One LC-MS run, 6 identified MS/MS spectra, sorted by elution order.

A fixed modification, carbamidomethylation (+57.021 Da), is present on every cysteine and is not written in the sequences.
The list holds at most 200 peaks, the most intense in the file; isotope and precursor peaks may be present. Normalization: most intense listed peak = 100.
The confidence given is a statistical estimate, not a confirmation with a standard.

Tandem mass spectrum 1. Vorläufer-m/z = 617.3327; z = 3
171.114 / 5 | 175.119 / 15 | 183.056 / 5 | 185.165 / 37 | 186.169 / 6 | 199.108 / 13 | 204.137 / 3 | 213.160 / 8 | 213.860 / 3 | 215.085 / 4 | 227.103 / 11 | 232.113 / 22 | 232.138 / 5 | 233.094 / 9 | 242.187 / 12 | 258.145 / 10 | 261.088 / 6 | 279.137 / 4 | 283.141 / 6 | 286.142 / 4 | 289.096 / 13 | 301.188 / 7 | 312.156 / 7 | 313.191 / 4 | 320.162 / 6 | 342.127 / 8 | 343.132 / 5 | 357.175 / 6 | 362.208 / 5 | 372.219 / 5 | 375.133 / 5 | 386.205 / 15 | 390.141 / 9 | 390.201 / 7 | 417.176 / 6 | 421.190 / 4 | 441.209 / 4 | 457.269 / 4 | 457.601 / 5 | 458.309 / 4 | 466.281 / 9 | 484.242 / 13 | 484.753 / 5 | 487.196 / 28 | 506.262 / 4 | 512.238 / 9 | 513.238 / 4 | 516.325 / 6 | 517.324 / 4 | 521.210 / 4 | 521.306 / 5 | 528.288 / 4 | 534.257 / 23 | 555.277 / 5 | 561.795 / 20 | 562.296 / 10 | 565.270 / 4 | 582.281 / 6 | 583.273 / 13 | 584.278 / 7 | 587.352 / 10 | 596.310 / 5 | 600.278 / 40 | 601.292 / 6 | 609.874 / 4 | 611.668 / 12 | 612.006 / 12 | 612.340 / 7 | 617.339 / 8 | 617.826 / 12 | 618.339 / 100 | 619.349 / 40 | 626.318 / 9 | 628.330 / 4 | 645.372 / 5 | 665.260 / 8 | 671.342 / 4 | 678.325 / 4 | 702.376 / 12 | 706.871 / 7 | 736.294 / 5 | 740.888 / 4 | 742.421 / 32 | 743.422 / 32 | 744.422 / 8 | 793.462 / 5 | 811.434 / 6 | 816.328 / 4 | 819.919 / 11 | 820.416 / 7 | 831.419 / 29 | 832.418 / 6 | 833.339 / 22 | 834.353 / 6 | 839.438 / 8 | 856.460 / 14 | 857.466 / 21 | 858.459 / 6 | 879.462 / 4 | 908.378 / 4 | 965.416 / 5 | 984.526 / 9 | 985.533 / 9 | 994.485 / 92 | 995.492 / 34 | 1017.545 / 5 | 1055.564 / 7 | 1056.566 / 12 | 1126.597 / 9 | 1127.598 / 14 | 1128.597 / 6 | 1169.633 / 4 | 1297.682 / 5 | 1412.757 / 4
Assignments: y_1 175.119, a_2 185.165, a_2 iso1 186.169, b_2 213.160, y_4 516.325, y_4 iso1 517.324, y_9²⁺ 528.288, y_5 645.372, y_6 742.421, y_7-NH3 839.438, y_7 856.460, y_8 984.526, y_8 iso1 985.533, y_9 1055.564, y_10 1126.597
Suggested sequence: VIPEDGLAAQNPENVKR, 99%
Measured neutral mass: 1848.976 Da

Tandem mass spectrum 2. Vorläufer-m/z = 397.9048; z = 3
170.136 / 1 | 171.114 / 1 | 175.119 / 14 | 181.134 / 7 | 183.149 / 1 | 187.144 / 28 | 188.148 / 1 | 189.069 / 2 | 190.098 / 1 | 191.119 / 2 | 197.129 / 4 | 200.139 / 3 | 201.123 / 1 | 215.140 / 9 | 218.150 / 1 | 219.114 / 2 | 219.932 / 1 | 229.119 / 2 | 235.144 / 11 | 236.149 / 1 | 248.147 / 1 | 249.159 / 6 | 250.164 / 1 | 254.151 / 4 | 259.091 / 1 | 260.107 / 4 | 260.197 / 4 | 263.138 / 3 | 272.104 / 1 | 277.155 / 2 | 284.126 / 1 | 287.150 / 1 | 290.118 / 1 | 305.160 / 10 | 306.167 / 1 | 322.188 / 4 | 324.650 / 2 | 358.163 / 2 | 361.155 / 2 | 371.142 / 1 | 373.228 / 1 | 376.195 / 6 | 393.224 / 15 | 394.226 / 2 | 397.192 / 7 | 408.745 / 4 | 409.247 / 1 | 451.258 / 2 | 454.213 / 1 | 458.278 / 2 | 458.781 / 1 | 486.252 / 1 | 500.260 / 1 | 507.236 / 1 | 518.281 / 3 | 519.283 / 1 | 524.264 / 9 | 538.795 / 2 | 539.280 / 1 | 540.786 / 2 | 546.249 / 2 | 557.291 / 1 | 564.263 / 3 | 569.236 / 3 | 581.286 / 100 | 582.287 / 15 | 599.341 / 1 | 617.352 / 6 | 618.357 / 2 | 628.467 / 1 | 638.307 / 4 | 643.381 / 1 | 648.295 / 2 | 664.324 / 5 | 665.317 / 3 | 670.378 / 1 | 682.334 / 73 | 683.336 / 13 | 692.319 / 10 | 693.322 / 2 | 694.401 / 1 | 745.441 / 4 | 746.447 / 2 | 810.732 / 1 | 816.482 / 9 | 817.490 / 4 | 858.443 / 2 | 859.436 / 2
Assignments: a_2 249.159, a_2 iso1 250.164, y_2 260.197, b_2 277.155, y_6²⁺ 373.228, y_7²⁺ 408.745, y_7²⁺ iso1 409.247, y_8²⁺ 458.278, y_8²⁺ iso1 458.781, y_4 518.281, y_4 iso1 519.283, y_5-H2O 599.341, y_5 617.352, y_5 iso1 618.357, y_6 745.441, y_6 iso1 746.447, y_7 816.482, y_7 iso1 817.490
Suggested sequence: IYVAKVEELK, 90%
Measured neutral mass: 1190.693 Da

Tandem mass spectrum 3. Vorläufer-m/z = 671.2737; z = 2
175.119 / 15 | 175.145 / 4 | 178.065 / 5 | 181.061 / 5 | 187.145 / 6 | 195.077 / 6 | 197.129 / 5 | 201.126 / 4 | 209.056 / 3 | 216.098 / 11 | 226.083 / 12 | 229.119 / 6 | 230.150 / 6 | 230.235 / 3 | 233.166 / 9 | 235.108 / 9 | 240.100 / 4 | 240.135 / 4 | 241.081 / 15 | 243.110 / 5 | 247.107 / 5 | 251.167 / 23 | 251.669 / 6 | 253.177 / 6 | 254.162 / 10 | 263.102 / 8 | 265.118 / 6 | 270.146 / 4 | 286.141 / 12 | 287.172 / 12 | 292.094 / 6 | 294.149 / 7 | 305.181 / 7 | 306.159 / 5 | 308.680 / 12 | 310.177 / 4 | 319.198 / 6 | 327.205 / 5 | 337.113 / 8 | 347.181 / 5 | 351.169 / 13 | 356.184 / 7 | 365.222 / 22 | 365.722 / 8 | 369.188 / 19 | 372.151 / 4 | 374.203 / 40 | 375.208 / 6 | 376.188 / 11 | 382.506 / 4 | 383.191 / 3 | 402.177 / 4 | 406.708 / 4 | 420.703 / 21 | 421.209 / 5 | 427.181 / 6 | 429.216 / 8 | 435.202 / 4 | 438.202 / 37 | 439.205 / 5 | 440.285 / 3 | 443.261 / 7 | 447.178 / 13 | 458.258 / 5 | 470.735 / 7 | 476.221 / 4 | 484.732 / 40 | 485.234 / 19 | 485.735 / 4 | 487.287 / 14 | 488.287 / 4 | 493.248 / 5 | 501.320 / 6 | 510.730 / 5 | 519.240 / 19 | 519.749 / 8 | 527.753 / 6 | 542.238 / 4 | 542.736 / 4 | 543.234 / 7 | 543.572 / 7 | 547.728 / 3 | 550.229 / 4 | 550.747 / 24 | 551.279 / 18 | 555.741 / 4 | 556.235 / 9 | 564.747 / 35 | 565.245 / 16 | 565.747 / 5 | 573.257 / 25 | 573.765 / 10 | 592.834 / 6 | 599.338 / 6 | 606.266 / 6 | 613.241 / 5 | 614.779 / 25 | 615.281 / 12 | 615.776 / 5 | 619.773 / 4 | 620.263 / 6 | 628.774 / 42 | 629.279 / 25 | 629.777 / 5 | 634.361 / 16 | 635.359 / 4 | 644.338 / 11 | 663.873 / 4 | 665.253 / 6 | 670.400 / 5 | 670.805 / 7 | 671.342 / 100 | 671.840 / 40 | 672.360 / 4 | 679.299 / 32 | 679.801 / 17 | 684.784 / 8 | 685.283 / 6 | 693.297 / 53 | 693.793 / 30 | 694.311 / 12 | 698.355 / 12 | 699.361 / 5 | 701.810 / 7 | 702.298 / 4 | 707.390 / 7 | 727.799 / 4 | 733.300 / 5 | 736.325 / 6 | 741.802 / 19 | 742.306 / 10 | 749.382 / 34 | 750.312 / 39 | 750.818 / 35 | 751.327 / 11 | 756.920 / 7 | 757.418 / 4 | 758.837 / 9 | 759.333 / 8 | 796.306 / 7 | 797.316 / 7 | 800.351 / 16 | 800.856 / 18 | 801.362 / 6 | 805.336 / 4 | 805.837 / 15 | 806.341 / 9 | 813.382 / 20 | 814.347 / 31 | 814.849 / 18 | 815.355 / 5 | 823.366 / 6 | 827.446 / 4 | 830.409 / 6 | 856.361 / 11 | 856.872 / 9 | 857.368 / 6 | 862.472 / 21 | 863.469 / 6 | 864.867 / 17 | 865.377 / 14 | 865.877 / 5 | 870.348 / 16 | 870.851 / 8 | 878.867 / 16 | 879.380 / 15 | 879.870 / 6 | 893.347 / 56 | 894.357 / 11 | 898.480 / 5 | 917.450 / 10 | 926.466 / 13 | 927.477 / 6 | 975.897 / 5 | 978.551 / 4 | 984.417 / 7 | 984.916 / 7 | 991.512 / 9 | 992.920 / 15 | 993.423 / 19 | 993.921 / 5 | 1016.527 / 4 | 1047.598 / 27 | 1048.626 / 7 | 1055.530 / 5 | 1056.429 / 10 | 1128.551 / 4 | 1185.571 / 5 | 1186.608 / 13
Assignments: y_1 175.119, b_3 286.141, y_2 306.159, y_3 435.202, y_7²⁺ 447.178, y_4 550.229, y_5 665.253, y_6 796.306, y_7 893.347, y_7 iso1 894.357, y_8 1056.429
Suggested sequence: GVEYPMDDEMR, 90%
Measured neutral mass: 1340.533 Da
Likely also present: RPDRGEEQCQENQELDFISGM(ox)K, 4+, precursor 671.30. Ions: b_2 254.162, y_2 294.149, y_3 351.169, b_3 369.188, y_4 438.202, y_6 698.355, y_7 813.382, y_8 926.466

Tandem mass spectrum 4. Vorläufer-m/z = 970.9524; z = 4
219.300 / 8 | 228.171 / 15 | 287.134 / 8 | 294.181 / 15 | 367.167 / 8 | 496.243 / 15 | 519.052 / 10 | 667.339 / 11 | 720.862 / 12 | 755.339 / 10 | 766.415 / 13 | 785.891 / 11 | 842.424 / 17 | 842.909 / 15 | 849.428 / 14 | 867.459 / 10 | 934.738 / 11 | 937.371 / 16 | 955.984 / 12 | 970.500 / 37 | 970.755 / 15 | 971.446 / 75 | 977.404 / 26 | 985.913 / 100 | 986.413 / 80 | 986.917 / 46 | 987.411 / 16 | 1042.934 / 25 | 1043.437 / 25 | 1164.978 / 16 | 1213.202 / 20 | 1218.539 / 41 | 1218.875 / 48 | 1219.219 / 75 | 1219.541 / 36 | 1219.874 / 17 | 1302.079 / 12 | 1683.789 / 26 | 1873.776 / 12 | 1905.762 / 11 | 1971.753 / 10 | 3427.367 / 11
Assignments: b_2 228.171, int TGQ 287.134, y_2 294.181, y_4 496.243, int PGRCPV 667.339, y_6 755.339, b_15²⁺ 842.424, y_15²⁺ 937.371, b_17²⁺ 955.984, y_16-NH3²⁺ 977.404, y_16²⁺ 985.913, y_16²⁺ iso1 986.413, y_16²⁺ iso2 986.917, y_16²⁺ iso3 987.411, y_17²⁺ 1042.934, y_17²⁺ iso1 1043.437, y_19²⁺ 1164.978, y_31³⁺ 1218.539, y_31³⁺ iso1 1218.875, y_31³⁺ iso2 1219.219, y_15 1873.776
Suggested sequence: VKPGRCPVVTGQCLMLNPPNHCETDHQCVSDFK, 90%
Measured neutral mass: 3879.780 Da

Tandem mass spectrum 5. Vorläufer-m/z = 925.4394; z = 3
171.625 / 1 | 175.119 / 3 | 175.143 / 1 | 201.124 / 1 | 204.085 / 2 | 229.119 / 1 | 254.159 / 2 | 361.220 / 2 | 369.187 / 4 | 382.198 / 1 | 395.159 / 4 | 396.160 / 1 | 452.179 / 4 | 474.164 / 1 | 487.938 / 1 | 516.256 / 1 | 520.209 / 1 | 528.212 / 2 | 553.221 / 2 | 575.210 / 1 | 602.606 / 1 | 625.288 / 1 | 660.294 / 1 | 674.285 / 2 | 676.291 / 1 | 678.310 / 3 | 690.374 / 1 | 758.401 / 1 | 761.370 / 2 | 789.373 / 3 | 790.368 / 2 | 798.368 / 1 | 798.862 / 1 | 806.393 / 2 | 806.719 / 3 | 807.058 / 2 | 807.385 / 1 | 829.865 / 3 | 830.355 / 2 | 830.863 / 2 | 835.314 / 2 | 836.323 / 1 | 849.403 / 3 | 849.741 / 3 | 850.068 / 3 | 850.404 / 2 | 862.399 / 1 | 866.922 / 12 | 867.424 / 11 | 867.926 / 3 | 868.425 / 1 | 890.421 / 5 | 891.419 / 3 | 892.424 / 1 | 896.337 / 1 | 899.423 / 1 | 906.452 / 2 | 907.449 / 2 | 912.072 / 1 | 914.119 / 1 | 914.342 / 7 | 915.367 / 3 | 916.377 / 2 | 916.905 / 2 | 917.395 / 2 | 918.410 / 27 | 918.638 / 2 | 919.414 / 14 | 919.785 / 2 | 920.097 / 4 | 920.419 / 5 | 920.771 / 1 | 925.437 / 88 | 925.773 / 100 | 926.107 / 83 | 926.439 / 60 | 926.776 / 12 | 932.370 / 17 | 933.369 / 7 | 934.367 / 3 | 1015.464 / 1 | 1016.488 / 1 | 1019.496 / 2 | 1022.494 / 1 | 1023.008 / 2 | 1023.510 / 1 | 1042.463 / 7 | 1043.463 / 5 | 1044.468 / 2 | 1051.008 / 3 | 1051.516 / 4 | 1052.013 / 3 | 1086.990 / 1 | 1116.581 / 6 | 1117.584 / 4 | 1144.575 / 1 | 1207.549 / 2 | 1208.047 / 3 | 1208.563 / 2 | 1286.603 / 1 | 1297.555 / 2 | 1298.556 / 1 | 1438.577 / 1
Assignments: y_1 175.119, a_2 201.124, b_2 229.119, y_3 361.220, b_5 674.285, y_6 690.374, y_13²⁺ 758.401, b_14²⁺ 829.865, y_22³⁺ 849.403, y_22³⁺ iso1 849.741, y_22³⁺ iso2 850.068, y_22³⁺ iso3 850.404, y_15²⁺ 866.922, y_15²⁺ iso1 867.424, y_15²⁺ iso2 867.926, y_15²⁺ iso3 868.425, y_8 906.452, y_8 iso1 907.449, prec³⁺ 925.437, prec³⁺ iso1 925.773, prec³⁺ iso2 926.107, prec³⁺ iso3 926.439, y_18²⁺ 1022.494, b_9 1042.463, b_9 iso1 1043.463, b_9 iso2 1044.468, y_19²⁺ 1051.008, y_19²⁺ iso1 1051.516, y_19²⁺ iso2 1052.013, y_10 1116.581, y_10 iso1 1117.584, b_21²⁺ 1207.549, b_21²⁺ iso1 1208.047
Suggested sequence: VEECRGPVDCGWGRPISESLESVR, 90%
Measured neutral mass: 2773.296 Da

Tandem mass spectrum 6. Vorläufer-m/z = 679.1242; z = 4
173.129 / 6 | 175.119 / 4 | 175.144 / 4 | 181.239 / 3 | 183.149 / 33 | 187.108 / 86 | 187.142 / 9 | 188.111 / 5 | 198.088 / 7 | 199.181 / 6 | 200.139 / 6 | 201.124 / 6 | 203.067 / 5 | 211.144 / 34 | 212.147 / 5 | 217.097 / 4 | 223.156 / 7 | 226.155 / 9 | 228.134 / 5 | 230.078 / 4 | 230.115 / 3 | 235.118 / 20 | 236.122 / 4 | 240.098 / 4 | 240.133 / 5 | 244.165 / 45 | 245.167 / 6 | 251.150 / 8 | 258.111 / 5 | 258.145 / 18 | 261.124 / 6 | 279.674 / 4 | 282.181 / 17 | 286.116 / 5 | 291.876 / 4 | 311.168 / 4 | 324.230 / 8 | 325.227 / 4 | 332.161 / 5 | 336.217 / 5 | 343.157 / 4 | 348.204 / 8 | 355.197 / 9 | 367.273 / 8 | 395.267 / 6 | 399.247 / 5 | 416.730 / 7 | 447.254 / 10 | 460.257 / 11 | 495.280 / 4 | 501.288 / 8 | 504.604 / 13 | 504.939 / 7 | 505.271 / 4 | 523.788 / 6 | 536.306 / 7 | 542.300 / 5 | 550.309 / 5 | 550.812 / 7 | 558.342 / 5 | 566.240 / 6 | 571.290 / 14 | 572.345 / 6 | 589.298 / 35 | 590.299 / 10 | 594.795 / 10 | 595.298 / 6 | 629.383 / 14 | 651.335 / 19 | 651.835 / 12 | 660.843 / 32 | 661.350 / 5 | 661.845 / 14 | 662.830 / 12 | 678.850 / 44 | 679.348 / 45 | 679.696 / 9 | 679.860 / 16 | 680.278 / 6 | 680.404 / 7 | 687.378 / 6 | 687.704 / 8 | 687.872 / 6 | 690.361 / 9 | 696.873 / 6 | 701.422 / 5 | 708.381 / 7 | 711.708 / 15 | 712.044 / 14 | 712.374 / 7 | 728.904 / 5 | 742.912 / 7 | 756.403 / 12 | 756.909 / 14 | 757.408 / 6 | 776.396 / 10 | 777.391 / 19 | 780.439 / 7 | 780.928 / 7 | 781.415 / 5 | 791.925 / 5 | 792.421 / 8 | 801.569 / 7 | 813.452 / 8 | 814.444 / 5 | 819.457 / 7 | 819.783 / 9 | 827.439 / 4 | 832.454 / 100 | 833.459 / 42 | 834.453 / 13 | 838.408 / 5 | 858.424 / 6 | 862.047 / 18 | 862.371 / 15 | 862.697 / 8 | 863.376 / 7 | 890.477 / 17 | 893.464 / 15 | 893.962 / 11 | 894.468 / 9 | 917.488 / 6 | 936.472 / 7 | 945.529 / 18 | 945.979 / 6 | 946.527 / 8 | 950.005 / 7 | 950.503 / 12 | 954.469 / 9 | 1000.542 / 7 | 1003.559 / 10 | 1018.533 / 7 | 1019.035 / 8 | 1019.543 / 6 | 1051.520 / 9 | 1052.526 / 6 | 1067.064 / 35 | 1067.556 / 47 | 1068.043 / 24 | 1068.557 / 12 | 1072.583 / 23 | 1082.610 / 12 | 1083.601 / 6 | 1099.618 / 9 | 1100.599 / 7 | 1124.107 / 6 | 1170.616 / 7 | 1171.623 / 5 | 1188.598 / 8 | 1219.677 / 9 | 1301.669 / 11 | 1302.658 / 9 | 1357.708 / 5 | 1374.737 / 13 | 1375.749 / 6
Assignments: b_2 187.108, b_2 iso1 188.111, y_2-H2O 226.155, b_3-H2O 240.133, y_2 244.165, y_2 iso1 245.167, b_3 258.145, int API 282.181, int PIL 324.230, int PYA 332.161, int LPH 348.204, b_4 355.197, int APIL 395.267, y_7²⁺ 416.730, int PYAK 460.257, int PILPH 558.342, y_5 572.345, int PYAKE 589.298, int PYAKE iso1 590.299, y_18³⁺ 711.708, y_18³⁺ iso1 712.044, y_18³⁺ iso2 712.374, y_12²⁺ 728.904, y_7-H2O 814.444, y_21³⁺ 819.457, y_7 832.454, y_7 iso1 833.459, y_15²⁺ 893.464, y_15²⁺ iso1 893.962, y_15²⁺ iso2 894.468, y_8 945.529, y_8 iso1 946.527, y_16²⁺ 950.005, y_16²⁺ iso1 950.503, y_17²⁺ 1018.533, y_17²⁺ iso1 1019.035, y_17²⁺ iso2 1019.543, y_18²⁺ 1067.064, y_18²⁺ iso1 1067.556, y_9 1082.610, y_21-H2O²⁺ 1219.677, y_11 1357.708
Suggested sequence: SVAPILPHLAEEVFQHIPYAKEPK, 99%
Measured neutral mass: 2712.468 Da

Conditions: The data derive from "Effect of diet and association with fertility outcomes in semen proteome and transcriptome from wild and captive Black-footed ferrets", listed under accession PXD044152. Biological source: Mustela nigripes. The sample: material: semen (pooled by diet group); method: C18 nanoLC 60 min, Orbitrap Exploris 480, data-dependent acquisition. enzyme=trypsin.